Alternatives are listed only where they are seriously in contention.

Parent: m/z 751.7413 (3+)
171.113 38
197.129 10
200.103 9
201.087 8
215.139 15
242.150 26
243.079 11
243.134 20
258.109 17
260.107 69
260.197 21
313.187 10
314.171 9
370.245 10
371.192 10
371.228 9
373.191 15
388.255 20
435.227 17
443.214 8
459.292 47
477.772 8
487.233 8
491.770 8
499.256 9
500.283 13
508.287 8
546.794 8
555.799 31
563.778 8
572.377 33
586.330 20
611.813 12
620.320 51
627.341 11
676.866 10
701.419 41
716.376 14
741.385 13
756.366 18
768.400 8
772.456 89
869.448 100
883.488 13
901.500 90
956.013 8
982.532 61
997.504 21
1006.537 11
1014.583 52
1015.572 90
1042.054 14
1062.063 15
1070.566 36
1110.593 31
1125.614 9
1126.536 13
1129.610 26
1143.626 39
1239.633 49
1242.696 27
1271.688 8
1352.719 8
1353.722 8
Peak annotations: b2 171.11 | int(AQ) 200.10 | int(EA) 201.09 | int(EL-28) 215.14 | b3 242.15 | int(EL) 243.13 | int(QE) 258.11 | y2 260.20 | int(IAQ) 313.19 | int(LEA) 314.17 | y3-18 370.25 | int(IQE) 371.19 | y3-17 371.23 | y3 388.26 | b9^2+ 435.23 | int(ELEA) 443.21 | y4 459.29 | b10^2+ 491.77 | b11-18^2+ 546.79 | b11^2+ 555.80 | y5 572.38 | b6 586.33 | b12-17^2+ 611.81 | b12^2+ 620.32 | y11-18^2+ 627.34 | b13^2+ 676.87 | y6 701.42 | b14^2+ 741.39 | y7 772.46 | b9 869.45 | y8-18 883.49 | y8 901.50 | y17^2+ 956.01 | b10 982.53 | b19^2+ 997.50 | y18^2+ 1006.54 | y9 1014.58 | y19^2+ 1042.05 | y20-17^2+ 1062.06 | y20^2+ 1070.57 | b11 1110.59 | y10-18 1125.61 | y10 1143.63 | b12 1239.63 | y11 1271.69 | b13 1352.72 | b13 isotope 1353.72
Suggested sequence: IGATSRPADIQELEAEIAQLK (confidence 0.99)
Error: +0.4 ppm
Cleavages seen: 16 of 20
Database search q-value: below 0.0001
Organism: Cupriavidus necator
Observed mass: 2252.202 Da

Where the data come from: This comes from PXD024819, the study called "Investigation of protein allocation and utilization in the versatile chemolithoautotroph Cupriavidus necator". Organism(s): Cupriavidus necator H16. The sample: strain: H16 (DSM 428); genome: GCA_000009285.2; material: whole cells; setting: chemostat steady state; medium: minimal medium, ammonium limitation (fructose carbon source); dilution rate: 0.25 per hour. Protein cleavage by trypsin. The instrument was Q Exactive HF, and the fragmentation method was HCD.